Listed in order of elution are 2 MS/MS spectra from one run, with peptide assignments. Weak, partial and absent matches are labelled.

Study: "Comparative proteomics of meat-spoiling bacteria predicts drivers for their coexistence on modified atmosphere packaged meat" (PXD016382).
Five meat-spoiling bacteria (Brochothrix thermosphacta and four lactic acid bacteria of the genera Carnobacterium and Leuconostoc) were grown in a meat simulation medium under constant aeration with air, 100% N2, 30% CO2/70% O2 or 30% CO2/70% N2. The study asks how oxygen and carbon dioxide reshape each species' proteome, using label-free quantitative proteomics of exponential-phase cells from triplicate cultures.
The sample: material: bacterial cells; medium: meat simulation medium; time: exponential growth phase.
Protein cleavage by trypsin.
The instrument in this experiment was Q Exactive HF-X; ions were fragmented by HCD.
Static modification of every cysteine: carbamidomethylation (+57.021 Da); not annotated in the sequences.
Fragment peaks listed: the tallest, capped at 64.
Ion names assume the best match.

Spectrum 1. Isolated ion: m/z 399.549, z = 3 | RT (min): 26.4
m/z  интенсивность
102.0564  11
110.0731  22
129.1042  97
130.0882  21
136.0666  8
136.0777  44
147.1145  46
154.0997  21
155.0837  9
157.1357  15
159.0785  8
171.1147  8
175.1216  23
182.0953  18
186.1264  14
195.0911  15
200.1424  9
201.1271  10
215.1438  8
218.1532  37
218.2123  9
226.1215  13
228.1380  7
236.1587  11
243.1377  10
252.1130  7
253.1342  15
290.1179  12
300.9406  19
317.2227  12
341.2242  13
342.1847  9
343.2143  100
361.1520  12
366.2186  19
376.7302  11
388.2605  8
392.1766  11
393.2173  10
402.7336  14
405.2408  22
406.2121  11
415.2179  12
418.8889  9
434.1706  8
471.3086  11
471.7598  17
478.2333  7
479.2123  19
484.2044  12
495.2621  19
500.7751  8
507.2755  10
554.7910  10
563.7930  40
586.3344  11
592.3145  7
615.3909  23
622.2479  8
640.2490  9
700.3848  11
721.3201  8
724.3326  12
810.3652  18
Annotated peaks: none made
Suggested sequence: no reliable match

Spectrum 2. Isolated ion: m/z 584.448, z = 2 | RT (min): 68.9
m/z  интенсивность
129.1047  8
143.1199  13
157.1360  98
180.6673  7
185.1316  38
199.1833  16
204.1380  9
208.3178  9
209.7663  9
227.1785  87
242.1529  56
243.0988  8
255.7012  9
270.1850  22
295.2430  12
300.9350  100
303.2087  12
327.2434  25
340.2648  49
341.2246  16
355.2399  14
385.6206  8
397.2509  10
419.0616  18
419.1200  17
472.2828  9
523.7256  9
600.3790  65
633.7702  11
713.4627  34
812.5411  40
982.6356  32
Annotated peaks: none made
Suggested sequence: no peptide assigned